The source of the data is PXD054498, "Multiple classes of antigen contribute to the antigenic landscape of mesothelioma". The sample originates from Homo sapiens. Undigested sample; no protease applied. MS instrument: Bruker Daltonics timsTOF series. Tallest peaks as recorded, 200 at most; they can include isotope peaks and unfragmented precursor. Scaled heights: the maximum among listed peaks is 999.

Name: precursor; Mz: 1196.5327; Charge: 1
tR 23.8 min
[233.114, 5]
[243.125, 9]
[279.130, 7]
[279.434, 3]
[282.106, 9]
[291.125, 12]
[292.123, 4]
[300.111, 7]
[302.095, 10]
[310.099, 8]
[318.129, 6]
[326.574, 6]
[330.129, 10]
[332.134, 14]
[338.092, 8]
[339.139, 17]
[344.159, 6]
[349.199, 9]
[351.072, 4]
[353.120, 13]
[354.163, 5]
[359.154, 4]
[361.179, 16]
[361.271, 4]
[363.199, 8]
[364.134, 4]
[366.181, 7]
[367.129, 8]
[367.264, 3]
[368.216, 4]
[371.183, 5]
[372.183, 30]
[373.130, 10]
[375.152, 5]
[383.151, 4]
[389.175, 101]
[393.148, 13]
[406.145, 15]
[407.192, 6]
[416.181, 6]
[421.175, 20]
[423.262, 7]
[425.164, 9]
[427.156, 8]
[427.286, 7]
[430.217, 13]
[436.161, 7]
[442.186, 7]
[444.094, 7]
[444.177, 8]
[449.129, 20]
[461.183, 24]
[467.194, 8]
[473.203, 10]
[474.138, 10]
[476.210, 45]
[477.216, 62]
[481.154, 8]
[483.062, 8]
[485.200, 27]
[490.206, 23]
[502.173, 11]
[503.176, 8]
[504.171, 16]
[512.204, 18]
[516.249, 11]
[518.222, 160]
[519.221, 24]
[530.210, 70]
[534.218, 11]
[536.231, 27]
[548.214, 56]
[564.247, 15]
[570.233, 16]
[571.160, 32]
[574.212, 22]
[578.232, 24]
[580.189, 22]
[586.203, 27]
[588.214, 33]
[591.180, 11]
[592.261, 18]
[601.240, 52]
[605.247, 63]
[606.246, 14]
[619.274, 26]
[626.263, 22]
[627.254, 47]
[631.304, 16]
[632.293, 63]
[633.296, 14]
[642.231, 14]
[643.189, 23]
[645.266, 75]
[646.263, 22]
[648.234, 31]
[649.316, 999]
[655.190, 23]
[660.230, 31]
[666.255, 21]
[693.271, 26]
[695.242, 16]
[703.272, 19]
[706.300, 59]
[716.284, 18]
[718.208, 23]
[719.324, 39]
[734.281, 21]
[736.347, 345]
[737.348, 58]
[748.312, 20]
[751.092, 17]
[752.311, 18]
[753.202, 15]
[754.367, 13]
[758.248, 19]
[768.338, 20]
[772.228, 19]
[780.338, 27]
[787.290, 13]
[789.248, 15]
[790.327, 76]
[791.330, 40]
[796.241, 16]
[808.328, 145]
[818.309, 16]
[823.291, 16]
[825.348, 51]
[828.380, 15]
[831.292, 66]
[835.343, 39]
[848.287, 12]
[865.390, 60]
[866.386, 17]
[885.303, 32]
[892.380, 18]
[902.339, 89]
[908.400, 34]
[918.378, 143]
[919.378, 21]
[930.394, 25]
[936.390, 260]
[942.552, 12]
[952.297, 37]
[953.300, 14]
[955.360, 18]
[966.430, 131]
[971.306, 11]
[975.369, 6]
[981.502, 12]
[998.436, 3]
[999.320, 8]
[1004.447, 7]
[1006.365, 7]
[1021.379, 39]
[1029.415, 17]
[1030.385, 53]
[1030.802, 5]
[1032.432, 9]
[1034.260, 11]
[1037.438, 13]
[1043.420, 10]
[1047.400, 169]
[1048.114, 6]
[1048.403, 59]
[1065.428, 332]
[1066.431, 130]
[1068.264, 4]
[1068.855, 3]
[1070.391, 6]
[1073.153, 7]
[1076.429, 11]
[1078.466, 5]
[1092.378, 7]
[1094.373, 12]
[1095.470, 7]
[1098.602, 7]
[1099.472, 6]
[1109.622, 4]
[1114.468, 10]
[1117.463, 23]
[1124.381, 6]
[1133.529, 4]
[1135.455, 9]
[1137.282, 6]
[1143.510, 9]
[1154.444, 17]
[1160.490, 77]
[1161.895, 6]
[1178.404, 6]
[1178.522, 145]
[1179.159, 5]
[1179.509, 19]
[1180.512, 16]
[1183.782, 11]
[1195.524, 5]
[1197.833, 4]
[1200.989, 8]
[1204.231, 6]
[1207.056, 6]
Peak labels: 649.316 -> y5; 736.347 -> y6; 1065.428 -> b9; 936.390 -> b8; 518.222 -> internal-PYQE; 1178.522 -> parent-H2O; 808.328 -> b7; 918.378 -> b8-H2O; 966.430 -> y8; 1066.431 -> b9 iso1; 389.175 -> internal-PYQ; 790.327 -> b7-H2O; 645.266 -> b6; 530.210 -> b5-H2O; 632.293 -> y5-NH3; 865.390 -> y7; 737.348 -> y6 iso1; 548.214 -> b5; 627.254 -> b6-H2O; 476.210 -> internal-SPYQ; 791.330 -> b7-H2O iso1; 719.324 -> y6-NH3; 908.400 -> a8; 780.338 -> a7; 519.221 -> internal-PYQE iso1; 461.183 -> b4; 646.263 -> b6 iso1; 919.378 -> b8-H2O iso1; 1179.509 -> parent-NH3; 866.386 -> y7 iso1; 631.304 -> y5-H2O; 1180.512 -> parent-NH3 iso1; 633.296 -> y5-NH3 iso1; 1037.438 -> a9; 300.111 -> internal-TES-H2O; 1095.470 -> y9; 318.129 -> internal-TES; 371.183 -> y3-H2O; 292.123 -> internal-YQ
Interpretation: TETESPYQEL [99%]
Modifications: none
Molecular formula: C51H77N11O22
Calculated monoisotopic mass: 1195.5245 Da
Error: +0.8 ppm
Intensity explained: 58%
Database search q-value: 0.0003
Protein's organism: Homo sapiens
Observed mass: 1195.525 Da
Stretches of unproven order: none